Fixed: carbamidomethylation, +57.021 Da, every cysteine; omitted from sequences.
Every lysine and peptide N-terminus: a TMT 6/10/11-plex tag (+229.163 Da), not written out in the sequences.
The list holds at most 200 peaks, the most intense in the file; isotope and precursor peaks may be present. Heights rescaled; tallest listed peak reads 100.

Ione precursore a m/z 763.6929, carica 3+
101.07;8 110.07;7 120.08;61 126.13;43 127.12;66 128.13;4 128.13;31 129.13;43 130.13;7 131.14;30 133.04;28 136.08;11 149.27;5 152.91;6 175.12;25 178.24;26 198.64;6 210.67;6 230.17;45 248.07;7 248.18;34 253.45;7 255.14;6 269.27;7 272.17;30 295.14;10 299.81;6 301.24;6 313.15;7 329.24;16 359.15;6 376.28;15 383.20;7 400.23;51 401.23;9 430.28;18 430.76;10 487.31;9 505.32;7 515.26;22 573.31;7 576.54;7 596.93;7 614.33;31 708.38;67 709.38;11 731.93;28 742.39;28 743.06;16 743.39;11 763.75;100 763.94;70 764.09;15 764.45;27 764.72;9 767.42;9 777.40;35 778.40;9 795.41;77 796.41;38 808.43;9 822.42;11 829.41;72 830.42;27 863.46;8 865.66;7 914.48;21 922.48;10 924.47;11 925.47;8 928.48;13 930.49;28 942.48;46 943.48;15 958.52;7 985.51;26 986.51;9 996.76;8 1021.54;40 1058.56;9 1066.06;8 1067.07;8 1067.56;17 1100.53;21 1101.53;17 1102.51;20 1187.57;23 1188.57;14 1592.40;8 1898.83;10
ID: VTYDSFCSN[Deamidated]GVSQVDQPR 0.40 or other 0.60
Neutral mass: 2288.057 Da
Ion assignments: 175.12 y(1), 272.17 y(2), 400.23 y(3), 515.26 y(4), 614.33 y(5), 742.39 y(6), 829.41 y(7), 928.48 y(8), 985.51 y(9), 1100.53 y(10), 1187.57 y(11), 329.24 b(1), 430.28 b(2), 708.38 b(4), 795.41 b(5), 942.48 b(6), 1102.51 b(7), 255.14 y(2)-NH3, 383.20 y(3)-NH3, 777.40 b(5)-H2O, 924.47 b(6)-H2O, 301.24 a(1), 767.42 a(5), 914.48 a(6), 248.07 int(CS), 359.15 int(SN[Deamidated]GV), 101.07 imm. Q, 120.08 imm. F, 133.04 imm. C(cam), 136.08 imm. Y, 230.17 whole tag, 126.13 tag reporter, 127.12 tag reporter, 128.13 tag reporter, 128.13 tag reporter, 129.13 tag reporter, 130.13 tag reporter, 131.14 tag reporter, 401.23 y(3) isotope, 709.38 b(4) isotope, 743.39 y(6) isotope, 778.40 b(5)-H2O isotope, 796.41 b(5) isotope, 830.42 y(7) isotope, 925.47 b(6)-H2O isotope, 943.48 b(6) isotope, 986.51 y(9) isotope, 1101.53 y(10) isotope, 1188.57 y(11) isotope

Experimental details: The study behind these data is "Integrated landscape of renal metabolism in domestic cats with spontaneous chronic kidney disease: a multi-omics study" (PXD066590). Taxonomy: Felis catus. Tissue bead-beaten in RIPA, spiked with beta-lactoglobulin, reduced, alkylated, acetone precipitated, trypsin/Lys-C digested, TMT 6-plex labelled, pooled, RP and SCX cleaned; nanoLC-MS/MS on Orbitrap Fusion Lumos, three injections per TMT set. The protein sample was treated with trypsin for digestion. Source instrument: Orbitrap Fusion Lumos.